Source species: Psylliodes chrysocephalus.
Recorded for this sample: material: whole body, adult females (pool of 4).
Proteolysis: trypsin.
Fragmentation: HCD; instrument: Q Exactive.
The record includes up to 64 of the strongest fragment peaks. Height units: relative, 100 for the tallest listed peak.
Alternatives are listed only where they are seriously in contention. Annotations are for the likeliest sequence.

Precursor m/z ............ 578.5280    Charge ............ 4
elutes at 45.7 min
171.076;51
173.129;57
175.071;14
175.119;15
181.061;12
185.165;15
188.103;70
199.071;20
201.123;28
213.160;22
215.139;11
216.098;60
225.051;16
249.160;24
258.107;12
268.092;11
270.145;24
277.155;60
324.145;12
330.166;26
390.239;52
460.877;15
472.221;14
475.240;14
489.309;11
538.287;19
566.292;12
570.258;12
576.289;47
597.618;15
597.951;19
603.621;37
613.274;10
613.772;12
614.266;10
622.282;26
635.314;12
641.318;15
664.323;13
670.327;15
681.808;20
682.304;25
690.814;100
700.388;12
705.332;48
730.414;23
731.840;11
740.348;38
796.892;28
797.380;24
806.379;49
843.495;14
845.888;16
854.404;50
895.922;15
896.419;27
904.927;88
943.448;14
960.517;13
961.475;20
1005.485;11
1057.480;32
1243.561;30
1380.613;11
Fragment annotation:
mz,ion
173.129,int. SL-CO
175.071,int. SS
175.119,y1
185.165,int. LV-CO
188.103,a2
199.071,b2-NH3
201.123,int. SL
213.160,int. LV
215.139,int. LT
216.098,b2
324.145,int. HW
330.166,int. LTD
460.877,y10+++
472.221,y7++
475.240,y3
576.289,y4
603.621,y14+++
613.274,y9-H2O++
613.772,y9-NH3++
622.282,y9++
641.318,y15+++
670.327,y16+++
681.808,y10-H2O++
682.304,y10-NH3++
690.814,y10++
705.332,y5
731.840,y11-NH3++
740.348,y11++
796.892,y12++
806.379,y6
845.888,y13-NH3++
854.404,y13++
895.922,y14-H2O++
896.419,y14-NH3++
904.927,y14++
961.475,y15++
1057.480,y8
1243.561,y9
1380.613,y10
First choice: NTSSLTDLVHWNHTETWNR (99%)
Mods: none
Chemical formula: C100H147N31O33
Share of listed intensity explained: 70%
Cleavages seen: 16 of 18
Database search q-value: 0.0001
Measured neutral mass: 2310.083 Da